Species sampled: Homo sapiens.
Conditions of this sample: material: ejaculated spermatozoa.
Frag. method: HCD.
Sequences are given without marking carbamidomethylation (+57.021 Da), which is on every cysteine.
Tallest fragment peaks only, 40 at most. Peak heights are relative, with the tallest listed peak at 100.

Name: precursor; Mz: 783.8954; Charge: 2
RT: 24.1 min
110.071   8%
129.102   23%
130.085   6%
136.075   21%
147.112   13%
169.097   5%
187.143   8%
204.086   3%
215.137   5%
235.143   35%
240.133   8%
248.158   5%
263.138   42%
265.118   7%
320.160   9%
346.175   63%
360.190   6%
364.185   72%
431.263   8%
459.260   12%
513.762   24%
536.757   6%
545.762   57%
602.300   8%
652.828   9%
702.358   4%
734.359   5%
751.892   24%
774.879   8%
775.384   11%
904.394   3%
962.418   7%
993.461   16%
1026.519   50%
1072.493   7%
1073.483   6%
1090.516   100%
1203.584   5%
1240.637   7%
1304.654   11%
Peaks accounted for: 1090.516 (y9); 364.185 (b3); 346.175 (b3-H2O); 545.762 (y9²⁺); 1026.519 (b9-NH3); 263.138 (b2); 235.143 (a2); 751.892 (parent-CH4SO²⁺); 513.762 (b9-NH3²⁺); 129.102 (y1-H2O); 136.075 (immonium Y); 993.461 (y8); 147.112 (y1); 459.260 (b4-H2O); 775.384 (parent-NH3²⁺); 1304.654 (y11); 652.828 (y11²⁺); 187.143 (internal-TL-CO); 774.879 (parent-H2O²⁺); 602.300 (y10²⁺); 265.118 (internal-YT); 1073.483 (y9-NH3); 536.757 (y9-H2O²⁺); 130.085 (y1-NH3); 734.359 (y12²⁺); 215.137 (internal-TL); 248.158 (y2); 702.358 (y12-CH4SO²⁺)
First choice: VYTLPPSREEM[+15.9949]TK
Certainty: firm, 99%
PTMs: oxidation on M11
Chemical formula: C68H111N17O23S
Precursor mass error: +0.2 ppm
Explained intensity: 90%
Backbone bonds with an ion: 7 of 12